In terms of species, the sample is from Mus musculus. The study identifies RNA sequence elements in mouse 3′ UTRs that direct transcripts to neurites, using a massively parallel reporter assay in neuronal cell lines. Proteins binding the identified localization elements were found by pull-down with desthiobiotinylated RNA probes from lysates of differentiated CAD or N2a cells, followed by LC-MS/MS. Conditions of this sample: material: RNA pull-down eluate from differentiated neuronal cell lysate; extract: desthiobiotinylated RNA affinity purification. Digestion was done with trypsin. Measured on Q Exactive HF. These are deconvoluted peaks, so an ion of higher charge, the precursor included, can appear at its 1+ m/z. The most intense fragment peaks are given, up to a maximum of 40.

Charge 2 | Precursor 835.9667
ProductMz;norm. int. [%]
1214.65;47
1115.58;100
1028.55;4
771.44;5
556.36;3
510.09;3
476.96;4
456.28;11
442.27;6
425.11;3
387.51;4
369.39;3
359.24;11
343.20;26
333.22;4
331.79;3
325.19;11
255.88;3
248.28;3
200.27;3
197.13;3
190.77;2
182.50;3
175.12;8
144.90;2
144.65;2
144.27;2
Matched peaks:
- y1, 175.12
- y3, 359.24
- y7, 771.44
- y9, 1028.55
- y10, 1115.58
- y11, 1214.65
- b3, 343.20
- b4, 456.28
- b2-H2O, 197.13
- b3-H2O, 325.19
- int TQLV, 442.27
Interpretation: ITQLVSEQANQVLAR picked at isotope +1
Conf.: 90%
PTMs: none; Chemical formula: C71H124N22O24; Calculated monoisotopic mass: 1668.9159 Da; Explained intensity: 83%; Order not fixed by the main ion series: I1-Q3, E7-Q8, A9-V12, L13-A14